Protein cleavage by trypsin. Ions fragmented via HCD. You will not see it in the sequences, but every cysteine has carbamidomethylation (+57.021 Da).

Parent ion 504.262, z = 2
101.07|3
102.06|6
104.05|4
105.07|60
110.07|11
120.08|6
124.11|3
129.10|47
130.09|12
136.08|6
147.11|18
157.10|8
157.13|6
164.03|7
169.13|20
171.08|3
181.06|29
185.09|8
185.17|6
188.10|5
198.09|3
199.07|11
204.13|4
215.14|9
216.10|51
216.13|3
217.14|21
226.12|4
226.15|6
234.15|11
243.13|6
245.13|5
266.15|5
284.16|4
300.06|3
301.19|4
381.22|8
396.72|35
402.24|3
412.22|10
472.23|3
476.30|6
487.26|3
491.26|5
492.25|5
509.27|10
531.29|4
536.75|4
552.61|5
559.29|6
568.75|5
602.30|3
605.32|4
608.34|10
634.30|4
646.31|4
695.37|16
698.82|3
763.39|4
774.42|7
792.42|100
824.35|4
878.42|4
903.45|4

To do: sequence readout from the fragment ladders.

Precursor m/z 504.262, charge 2+, neutral mass 1006.509 Da.

Take water plus a proton (19.018) as the start and read the y series from the C-terminus:
y1 147.11: +128.09 = K
y2 234.15: +87.04 = S
y3 381.22: +147.07 = F
y4 509.27: +128.05 = Q
y5 608.34: +99.07 = V
y6 695.37: +87.03 = S
y7 792.42: +97.05 = P
Last y ion to MH+: 215.10 = maybe N + T, or Q + S; order not shown

Sequence with mass gaps: [gap 215.10]PSVQFSK.

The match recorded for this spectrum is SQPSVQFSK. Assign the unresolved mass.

215.10 Da is SQ, whose residues add up to 215.091.
Whole peptide: calculated 1006.508 Da, measured 1006.509.

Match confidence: 0.99
Fragment annotation: {"imm. Q": 101.07, "imm. F": 120.08, "y1-H2O+": 129.10, "y1-NH3+": 130.09, "y1+": 147.11, "internal-PS-CO": 157.10, "internal-PS": 185.09, "a2+": 188.10, "b2-H2O+": 198.09, "b2-NH3+": 199.07, "b2+": 216.10, "y2-H2O+": 216.13, "internal-QP": 226.12, "y2+": 234.15, "internal-PSV-H2O": 266.15, "internal-PSV": 284.16, "y3+": 381.22, "y7++": 396.72, "internal-QPSV": 412.22, "y4-H2O+": 491.26, "y4-NH3+": 492.25, "y4+": 509.27, "internal-PSVQF": 559.29, "y5+": 608.34, "y6+": 695.37, "y7-H2O+": 774.42, "y7+": 792.42}